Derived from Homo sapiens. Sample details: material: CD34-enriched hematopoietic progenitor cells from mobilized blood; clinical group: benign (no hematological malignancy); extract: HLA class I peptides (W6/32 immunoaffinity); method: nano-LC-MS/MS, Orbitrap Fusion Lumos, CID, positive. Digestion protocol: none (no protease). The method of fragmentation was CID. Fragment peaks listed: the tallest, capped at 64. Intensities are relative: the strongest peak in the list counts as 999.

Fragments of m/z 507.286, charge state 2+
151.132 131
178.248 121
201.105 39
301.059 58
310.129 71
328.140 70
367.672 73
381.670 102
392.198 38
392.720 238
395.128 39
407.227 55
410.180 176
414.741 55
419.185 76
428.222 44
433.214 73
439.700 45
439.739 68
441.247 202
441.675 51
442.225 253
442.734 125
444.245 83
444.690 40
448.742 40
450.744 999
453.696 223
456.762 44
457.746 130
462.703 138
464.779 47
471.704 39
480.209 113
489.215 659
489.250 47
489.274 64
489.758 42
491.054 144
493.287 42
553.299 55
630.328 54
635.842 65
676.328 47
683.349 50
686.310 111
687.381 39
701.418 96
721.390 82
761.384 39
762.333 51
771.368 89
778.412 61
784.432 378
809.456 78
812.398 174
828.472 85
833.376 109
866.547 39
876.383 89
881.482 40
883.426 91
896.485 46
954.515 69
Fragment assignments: 701.418 = y7 | 456.762 = y9²⁺ | 809.456 = b8 | 896.485 = b9 | 448.742 = b9²⁺ | 392.198 = b4-H2O | 439.739 = b9-H2O²⁺
Candidate sequences:
  TPNPKIASSV, 90%
Mods: none; Elemental formula: C44H76N12O15; Cleavages seen: 4 of 9; From protein: Protein NEDD1 (NEDD1, Q8NHV4); Residues: 550-559; Taxon: Homo sapiens; Order taken from the database: P2-N3, P4-S8